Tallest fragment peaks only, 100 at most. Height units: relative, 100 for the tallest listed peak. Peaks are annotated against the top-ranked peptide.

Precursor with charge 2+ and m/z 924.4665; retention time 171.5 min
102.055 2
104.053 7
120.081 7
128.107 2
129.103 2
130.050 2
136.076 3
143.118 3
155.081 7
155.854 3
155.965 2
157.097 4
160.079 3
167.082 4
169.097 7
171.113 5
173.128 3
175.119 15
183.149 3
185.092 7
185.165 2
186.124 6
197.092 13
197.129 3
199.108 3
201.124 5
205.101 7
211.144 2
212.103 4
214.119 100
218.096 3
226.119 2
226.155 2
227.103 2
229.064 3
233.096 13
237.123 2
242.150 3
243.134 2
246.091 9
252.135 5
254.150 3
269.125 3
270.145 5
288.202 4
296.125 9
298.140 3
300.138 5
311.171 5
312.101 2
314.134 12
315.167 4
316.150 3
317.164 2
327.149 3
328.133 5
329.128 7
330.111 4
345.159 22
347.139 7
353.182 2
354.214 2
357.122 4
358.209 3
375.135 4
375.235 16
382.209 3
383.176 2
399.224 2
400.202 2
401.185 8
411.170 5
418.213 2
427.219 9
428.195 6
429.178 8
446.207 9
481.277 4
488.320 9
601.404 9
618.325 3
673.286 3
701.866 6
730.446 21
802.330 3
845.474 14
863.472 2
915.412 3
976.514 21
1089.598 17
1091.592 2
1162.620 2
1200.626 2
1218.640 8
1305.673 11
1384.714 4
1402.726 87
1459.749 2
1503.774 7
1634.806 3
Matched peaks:
102.055: Imm-E
104.053: Imm-M
157.097: int(PS-CO)
167.082: int(PS-H2O)
171.113: int(TP-CO)
173.128: int(IS-CO)
175.119: y1
185.092: int(PS)
186.124: a2
197.092: b2-NH3
199.108: int(TP)
201.124: int(IS)
205.101: int(MT-CO)
214.119: b2
218.096: int(NM-CO)
233.096: int(MT)
243.134: int(EL)
246.091: int(NM)
288.202: y2
296.125: int(PSE-H2O)
314.134: int(PSE)
317.164: a3
327.149: b3-H2O
328.133: b3-NH3
329.128: int(NMT-H2O)
345.159: b3
347.139: int(NMT)
358.209: y3-NH3
375.235: y3
418.213: a4
427.219: int(PSEL)
428.195: b4-H2O
429.178: b4-NH3
446.207: b4
488.320: y4
601.404: y5
673.286: int(PSELMD)
701.866: y12^2
730.446: y6
845.474: y7
976.514: y8
1089.598: y9
1200.626: y10-H2O
1218.640: y10
1305.673: y11
1384.714: y12-H2O
1402.726: y12
1503.774: y13
1634.806: y14
Candidate peptides:
  VNMTPSELMDEIISIR	99%
Theoretical neutral mass: 1846.9169 Da | Explained intensity: 77% | Cleavages seen: 14 of 15 | Source protein: Myoferlin (MYOF, Q9NZM1) | Location: 249-264 | Cleavage: one end was not made by the enzyme

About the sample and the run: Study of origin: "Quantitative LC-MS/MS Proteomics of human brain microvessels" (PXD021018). The sample material stems from Homo sapiens. The sample: material: brain microvessels; extract: tryptic peptides (FASP). The proteins underwent trypsin digestion. These are HCD spectra acquired on Q Exactive HF.